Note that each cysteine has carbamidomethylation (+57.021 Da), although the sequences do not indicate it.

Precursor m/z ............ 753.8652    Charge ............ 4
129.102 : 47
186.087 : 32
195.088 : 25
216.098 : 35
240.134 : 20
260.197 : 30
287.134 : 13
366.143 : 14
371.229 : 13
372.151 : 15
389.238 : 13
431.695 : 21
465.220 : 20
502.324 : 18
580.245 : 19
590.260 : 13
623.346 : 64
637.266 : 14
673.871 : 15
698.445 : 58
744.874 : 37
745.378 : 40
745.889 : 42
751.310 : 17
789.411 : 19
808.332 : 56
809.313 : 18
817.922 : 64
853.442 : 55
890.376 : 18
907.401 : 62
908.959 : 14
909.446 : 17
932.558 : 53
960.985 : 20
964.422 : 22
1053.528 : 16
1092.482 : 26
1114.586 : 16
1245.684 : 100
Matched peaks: int(GQ) = 186.087; b2 = 195.088; int(QS) = 216.098; y2 = 260.197; int(SQA) = 287.134; y3-18 = 371.229; y3 = 389.238; b5 = 465.220; y4 = 502.324; b6 = 580.245; b13(2+) = 590.260; y11(2+) = 623.346; b7 = 637.266; y12(2+) = 673.871; y6 = 698.445; y14(2+) = 745.889; b8 = 751.310; y15(2+) = 789.411; b9 = 808.332; y16(2+) = 817.922; y17(2+) = 853.442; b10-17 = 890.376; b10 = 907.401; y18-17(2+) = 908.959; y8 = 932.558; y19(2+) = 960.985; b11 = 964.422; y21(2+) = 1053.528; b12 = 1092.482; y11 = 1245.684
Likeliest peptide: GHNGVDGNGVGQSQAGSGSTPSEPHPVLEKL
Probability: 99%
Error: -0.5 ppm
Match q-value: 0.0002
Taxon: Homo sapiens
Order taken from the database: G1-H2, N3-V5, G18-S19, P21-E23, P24-H25, P26-V27, K30-L31

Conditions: The analysed material came from Homo sapiens. The study asks whether arginines in the RG-rich regions of the human RNA-binding protein PRRC2B are methylated. HA-tagged PRRC2B was immunoprecipitated from transfected HEK 293T cells, digested with chymotrypsin and analysed by LC-MS/MS to map methylated arginines. Sample details: strain: HEK 293T; extract: chymotrypsin digest. Digestion protease: chymotrypsin. Peptides were fragmented with HCD and the spectra were recorded on Q Exactive.